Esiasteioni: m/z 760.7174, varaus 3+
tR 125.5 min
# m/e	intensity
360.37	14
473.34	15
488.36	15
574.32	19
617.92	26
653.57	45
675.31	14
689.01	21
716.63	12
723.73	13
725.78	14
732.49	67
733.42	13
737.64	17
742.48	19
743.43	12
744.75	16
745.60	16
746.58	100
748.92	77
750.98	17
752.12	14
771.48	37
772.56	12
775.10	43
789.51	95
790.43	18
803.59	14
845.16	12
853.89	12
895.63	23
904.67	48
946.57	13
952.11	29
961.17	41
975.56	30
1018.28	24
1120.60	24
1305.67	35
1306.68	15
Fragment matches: y3 (360.37), y4 (473.34), y9^2 (488.36), y5 (574.32), b13^2 (617.92), b14^2 (653.57), y6 (675.31), y7 (732.49), y7+i (733.42), b15-18^2 (737.64), b15^2 (746.58), y8-18 (771.48), y8-18+i (772.56), b16^2 (775.10), y8 (789.51), y8+i (790.43), b17^2 (803.59), b18-18^2 (845.16), b18^2 (853.89), b19-18^2 (895.63), b19^2 (904.67), b20-18^2 (952.11), b20^2 (961.17), y9 (975.56), b21^2 (1018.28), b11 (1120.60), b14 (1305.67), b14+i (1306.68)
Peptide: DGGLEVLHEAVGGAWGGTTINAR - 0.90
Mods: none
Formula: C98H154N30O33
Calculated mass: 2279.1295 Da
Precursor mass error: +0.4 ppm

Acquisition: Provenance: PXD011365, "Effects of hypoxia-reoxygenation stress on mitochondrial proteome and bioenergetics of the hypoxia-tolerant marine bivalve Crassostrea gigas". This one is from Magallana gigas. For digestion, trypsin was used. Peptides were fragmented with CID. Fragments were measured at unit resolution, so match them within 0.5 m/z.